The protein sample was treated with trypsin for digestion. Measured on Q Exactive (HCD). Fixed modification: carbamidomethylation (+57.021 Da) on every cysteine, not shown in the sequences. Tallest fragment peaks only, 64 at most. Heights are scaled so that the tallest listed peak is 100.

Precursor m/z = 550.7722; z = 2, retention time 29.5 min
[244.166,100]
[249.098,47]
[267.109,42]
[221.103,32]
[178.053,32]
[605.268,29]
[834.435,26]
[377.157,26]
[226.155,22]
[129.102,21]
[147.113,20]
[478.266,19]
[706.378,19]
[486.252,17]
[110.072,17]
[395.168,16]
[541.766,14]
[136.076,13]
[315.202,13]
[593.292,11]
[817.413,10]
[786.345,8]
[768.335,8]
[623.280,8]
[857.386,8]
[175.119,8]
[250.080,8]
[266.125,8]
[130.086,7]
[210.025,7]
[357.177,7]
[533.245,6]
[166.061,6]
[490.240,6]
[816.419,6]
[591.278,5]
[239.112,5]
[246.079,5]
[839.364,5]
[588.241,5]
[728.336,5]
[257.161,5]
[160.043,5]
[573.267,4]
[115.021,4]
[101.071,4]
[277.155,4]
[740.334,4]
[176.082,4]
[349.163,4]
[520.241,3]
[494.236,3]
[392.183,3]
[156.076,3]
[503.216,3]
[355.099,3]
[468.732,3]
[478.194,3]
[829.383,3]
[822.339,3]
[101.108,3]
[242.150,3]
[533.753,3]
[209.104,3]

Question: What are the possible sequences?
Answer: EHQLDYAPK [0.99]

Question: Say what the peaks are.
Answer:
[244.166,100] y2
[249.098,47] b2-18
[267.109,42] b2
[221.103,32] ?
[178.053,32] ?
[605.268,29] b5-18
[834.435,26] y7
[377.157,26] b3-18
[226.155,22] y2-18
[129.102,21] y1-18
[147.113,20] y1
[478.266,19] y4
[706.378,19] y6
[486.252,17] y8^2
[110.072,17] immonium H
[395.168,16] b3
[541.766,14] parent-18^2
[136.076,13] immonium Y
[315.202,13] y3
[593.292,11] y5
[817.413,10] y7-17
[786.345,8] b6
[768.335,8] b6-18
[623.280,8] b5
[857.386,8] b7
[175.119,8] ?
[250.080,8] ?
[266.125,8] internal HQ
[130.086,7] y1-17
[210.025,7] ?
[357.177,7] internal QLD
[533.245,6] ?
[166.061,6] ?
[490.240,6] b4-18
[816.419,6] y7-18
[591.278,5] ?
[239.112,5] a2
[246.079,5] ?
[839.364,5] b7-18
[588.241,5] ?
[728.336,5] ?
[257.161,5] ?
[160.043,5] ?
[573.267,4] ?
[115.021,4] ?
[101.071,4] immonium Q
[277.155,4] ?
[740.334,4] ?
[176.082,4] ?
[349.163,4] ?
[520.241,3] internal QLDY
[494.236,3] internal HQLD
[392.183,3] internal LDY
[156.076,3] ?
[503.216,3] ?
[355.099,3] ?
[468.732,3] ?
[478.194,3] ?
[829.383,3] a7
[822.339,3] ?
[101.108,3] immonium K
[242.150,3] internal QL
[533.753,3] ?
[209.104,3] ?

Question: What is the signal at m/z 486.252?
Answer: m/z 486.252 is labelled y8^2, which refers to the last 8 residues (HQLDYAPK), charge 2+.